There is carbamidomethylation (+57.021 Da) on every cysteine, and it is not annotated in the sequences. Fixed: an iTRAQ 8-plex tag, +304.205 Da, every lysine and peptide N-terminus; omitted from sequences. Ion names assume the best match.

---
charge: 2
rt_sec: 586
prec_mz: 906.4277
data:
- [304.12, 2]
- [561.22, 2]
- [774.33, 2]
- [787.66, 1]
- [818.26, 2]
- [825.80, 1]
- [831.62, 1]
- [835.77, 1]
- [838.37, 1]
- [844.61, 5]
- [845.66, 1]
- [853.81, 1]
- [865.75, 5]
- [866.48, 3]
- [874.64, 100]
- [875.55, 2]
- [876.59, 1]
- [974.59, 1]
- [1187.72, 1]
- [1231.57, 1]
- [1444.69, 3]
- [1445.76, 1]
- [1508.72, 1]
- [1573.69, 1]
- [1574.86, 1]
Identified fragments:
ion	m/z
y2	304.12
y4	561.22
b4	838.37
b9	1508.72
Top hit: M[Oxidation]EQERQEQEER
Posterior probability: 0.90
Modifications: oxidation on M1 | Elemental formula: C64[13C]7H118N23[15N]O29S | Monoisotopic mass: 1810.8422 Da | Cleavages seen: 3 of 10 | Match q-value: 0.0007 | Neutral mass: 1810.841 Da | Order taken from the database: M1-E4, R5-E7, Q8-E9, E10-R11

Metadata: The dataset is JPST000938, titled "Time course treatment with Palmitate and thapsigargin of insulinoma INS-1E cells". The sample under study is from Rattus rattus. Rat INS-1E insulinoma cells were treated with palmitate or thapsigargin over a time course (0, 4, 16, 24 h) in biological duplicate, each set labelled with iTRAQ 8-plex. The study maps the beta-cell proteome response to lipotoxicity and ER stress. Sample details: material: INS-1E insulinoma cells; strain: INS-1E. The protease used was trypsin. How were the spectra acquired? On LTQ Orbitrap Velos, using CID. Fragments were measured at unit resolution, so match them within 0.5 m/z.